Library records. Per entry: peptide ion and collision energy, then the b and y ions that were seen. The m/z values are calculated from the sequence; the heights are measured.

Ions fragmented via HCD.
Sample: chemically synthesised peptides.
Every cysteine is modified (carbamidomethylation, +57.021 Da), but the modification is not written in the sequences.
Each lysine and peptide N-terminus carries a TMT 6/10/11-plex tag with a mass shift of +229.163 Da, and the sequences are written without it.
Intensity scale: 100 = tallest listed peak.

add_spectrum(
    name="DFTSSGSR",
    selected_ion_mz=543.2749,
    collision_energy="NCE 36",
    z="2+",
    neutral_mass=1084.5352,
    Mz=[741.353, 175.119, 345.197, 824.399, 680.345, 593.313, 492.266, 767.377, 911.431, 594.284, 406.204],
    int=[100.0, 95.0, 75.0, 48.0, 39.0, 37.0, 35.0, 34.0, 20.0, 15.0, 10.0],
    label=["y7", "y1", "b1", "b6", "b4", "b3", "b2", "b5", "b7", "y6", "y4"]
)

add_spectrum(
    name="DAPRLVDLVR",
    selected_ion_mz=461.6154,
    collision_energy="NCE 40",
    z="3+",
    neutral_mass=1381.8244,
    Mz=[498.787, 175.119, 387.271, 416.234, 345.197, 519.825, 502.298, 335.198, 601.367, 555.329, 714.451, 441.274, 274.187, 484.306, 391.740, 604.864, 513.287, 435.780, 996.568],
    int=[100.0, 55.0, 43.0, 37.0, 32.0, 29.0, 22.0, 15.0, 14.0, 11.0, 10.0, 6.0, 4.0, 4.0, 3.0, 3.0, 2.0, 1.0, 1.0],
    label=["b7++", "y1", "y3", "b2", "b1", "y9++", "y4", "b4++", "y5", "b8++", "y6", "b6++", "y2", "y8++", "b5++", "b9++", "b3", "y7++", "b7"]
)

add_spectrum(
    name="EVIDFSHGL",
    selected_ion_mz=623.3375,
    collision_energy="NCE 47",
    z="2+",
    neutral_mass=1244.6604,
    Mz=[686.392, 359.213, 458.281, 571.365, 326.182, 833.461, 920.493, 132.102, 189.123, 413.214],
    int=[100.0, 79.0, 60.0, 20.0, 14.0, 10.0, 3.0, 2.0, 1.0, 1.0],
    label=["b4", "b1", "b2", "b3", "y3", "b5", "b6", "y1", "y2", "y4"]
)

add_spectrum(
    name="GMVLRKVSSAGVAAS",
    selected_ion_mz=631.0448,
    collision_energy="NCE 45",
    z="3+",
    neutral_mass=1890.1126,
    Mz=[772.971, 744.460, 177.087, 106.050, 517.301, 418.232, 630.385, 631.375, 708.942, 822.505, 665.426, 287.192, 786.486, 621.910, 393.747, 687.917, 248.124],
    int=[100.0, 44.0, 28.0, 27.0, 27.0, 17.0, 17.0, 17.0, 17.0, 11.0, 10.0, 8.0, 6.0, 5.0, 3.0, 2.0, 1.0],
    label=["b11++", "b10++", "y2", "y1", "b3", "b2", "b4", "y11++", "b9++", "b12++", "b8++", "b1", "b5", "b7++", "b5++", "y12++", "y3"]
)

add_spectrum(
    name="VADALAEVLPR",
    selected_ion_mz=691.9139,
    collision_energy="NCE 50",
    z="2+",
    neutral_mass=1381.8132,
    Mz=[515.303, 586.340, 272.172, 699.424, 175.119, 329.239, 770.461, 484.324, 899.504, 400.276, 868.525, 385.256, 613.367, 684.404, 1054.589, 797.488, 983.552],
    int=[100.0, 94.0, 57.0, 56.0, 48.0, 45.0, 34.0, 22.0, 19.0, 18.0, 16.0, 11.0, 3.0, 3.0, 3.0, 2.0, 1.0],
    label=["b3", "b4", "y2", "b5", "y1", "b1", "b6", "y4", "b7", "b2", "y8", "y3", "y5", "y6", "y10", "y7", "y9"]
)

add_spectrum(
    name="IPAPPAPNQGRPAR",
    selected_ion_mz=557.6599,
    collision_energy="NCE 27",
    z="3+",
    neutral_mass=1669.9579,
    Mz=[664.863, 343.254, 580.818, 511.344, 448.246, 175.119, 748.930],
    int=[100.0, 47.8, 17.4, 13.0, 8.7, 4.3, 4.3],
    label=["y13++", "b1", "y11++", "b3", "y8++", "y1", "b13++"]
)

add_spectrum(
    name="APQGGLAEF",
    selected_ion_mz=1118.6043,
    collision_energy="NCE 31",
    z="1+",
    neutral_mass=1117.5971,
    Mz=[818.404, 301.207, 953.525, 753.446, 824.483, 526.319, 640.362, 583.340, 398.260, 593.293, 721.352, 366.166, 295.129],
    int=[100.0, 68.0, 61.0, 50.0, 45.0, 31.0, 31.0, 17.0, 7.0, 4.0, 3.0, 2.0, 1.0],
    label=["y8", "b1", "b8", "b6", "b7", "b3", "b5", "b4", "b2", "y6", "y7", "y3", "y2"]
)

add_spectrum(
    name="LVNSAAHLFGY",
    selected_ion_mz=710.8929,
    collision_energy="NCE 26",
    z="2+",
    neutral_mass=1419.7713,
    Mz=[461.769, 518.311, 591.845, 785.472, 620.356, 922.531, 714.435, 499.255, 636.314, 1035.615, 386.171, 707.351],
    int=[100.0, 94.4, 59.3, 42.6, 31.5, 14.8, 9.3, 7.4, 7.4, 3.7, 1.9, 1.9],
    label=["b7++", "b8++", "b9++", "b6", "b10++", "b7", "b5", "y4", "y5", "b8", "y3", "y6"]
)

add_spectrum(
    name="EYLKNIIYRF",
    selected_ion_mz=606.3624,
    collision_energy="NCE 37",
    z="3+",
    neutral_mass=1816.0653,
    Mz=[553.834, 610.376, 666.918, 729.937, 748.450, 496.813, 359.213, 522.276, 598.335, 648.406, 825.462, 635.360, 591.863, 166.086, 485.251, 711.419, 322.187],
    int=[100.0, 95.0, 69.0, 32.0, 30.0, 26.0, 22.0, 18.0, 12.0, 10.0, 10.0, 9.0, 8.0, 7.0, 7.0, 6.0, 4.0],
    label=["b5++", "b6++", "b7++", "y9++", "b8++", "b4++", "b1", "b2", "y4", "y8++", "y6", "b3", "y7++", "y1", "y3", "y5", "y2"]
)

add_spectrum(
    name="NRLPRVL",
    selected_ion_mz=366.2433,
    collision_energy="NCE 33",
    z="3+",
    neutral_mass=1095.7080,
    Mz=[484.324, 250.661, 597.408, 307.203, 344.213, 132.102, 387.271, 231.170, 242.666, 355.729, 433.780, 377.258, 500.314],
    int=[100.0, 55.0, 21.0, 20.0, 18.0, 17.0, 7.0, 6.0, 5.0, 4.0, 4.0, 3.0, 3.0],
    label=["y4", "b2++", "y5", "b3++", "b1", "y1", "y3", "y2", "y4++", "b4++", "b5++", "y6++", "b2"]
)

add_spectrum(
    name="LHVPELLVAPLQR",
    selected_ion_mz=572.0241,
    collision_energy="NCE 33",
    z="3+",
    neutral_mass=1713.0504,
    Mz=[459.784, 579.382, 403.242, 683.420, 584.352, 480.313, 513.314, 516.326, 796.504, 909.588, 257.161, 568.345, 290.194, 805.477, 343.254, 918.561, 175.119, 240.660, 338.721, 565.860, 1135.683, 292.679, 1038.631, 416.262, 1031.645, 303.178],
    int=[100.0, 79.0, 76.0, 65.0, 64.0, 54.0, 52.0, 32.0, 27.0, 14.0, 13.0, 10.0, 9.0, 9.0, 8.0, 7.0, 6.0, 6.0, 5.0, 5.0, 5.0, 4.0, 4.0, 3.0, 3.0, 2.0],
    label=["b6++", "b3", "b5++", "y6", "y5", "b2", "y4", "b7++", "y7", "y8", "y4++", "y10++", "b3++", "b5", "b1", "b6", "y1", "b2++", "b4++", "b8++", "y10", "y5++", "y9", "y3", "b7", "y2"]
)

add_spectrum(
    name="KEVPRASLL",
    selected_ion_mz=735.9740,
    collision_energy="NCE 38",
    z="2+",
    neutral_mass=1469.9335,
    Mz=[656.409, 716.471, 534.850, 755.477, 587.428, 815.539, 613.885, 670.427, 884.520, 559.356, 570.369, 245.186, 456.800, 132.102, 912.592],
    int=[100.0, 75.2, 61.9, 54.6, 37.1, 35.1, 30.9, 27.8, 18.6, 14.4, 12.4, 11.3, 6.2, 3.1, 3.1],
    label=["y6", "b2", "b5++", "y7", "b1", "b3", "b7++", "b8++", "y8", "y5", "b6++", "y2", "b4++", "y1", "b4"]
)

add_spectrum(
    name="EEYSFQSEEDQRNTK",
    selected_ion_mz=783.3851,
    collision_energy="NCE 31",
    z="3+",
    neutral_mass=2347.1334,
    Mz=[438.267, 1473.622, 560.301, 930.950, 995.471, 488.255, 495.780, 591.366, 738.351, 1013.478, 359.213, 651.319, 849.418, 885.419, 1229.552, 376.276, 1358.595, 477.323, 668.339, 879.394, 986.940, 1100.510, 732.368, 805.902, 875.526, 374.237, 936.416, 1335.670],
    int=[100.0, 31.0, 11.0, 10.0, 9.0, 8.0, 8.0, 7.0, 7.0, 7.0, 6.0, 6.0, 5.0, 5.0, 5.0, 4.0, 4.0, 3.0, 3.0, 3.0, 3.0, 3.0, 2.0, 2.0, 2.0, 1.0, 1.0, 1.0],
    label=["y5++", "b10", "y7++", "y13++", "y14++", "b2", "y6++", "y3", "b4", "b6", "b1", "b3", "y12++", "b5", "b8", "y1", "b9", "y2", "y9++", "b12++", "b14++", "b7", "y10++", "y11++", "y5", "y4++", "b13++", "y9"]
)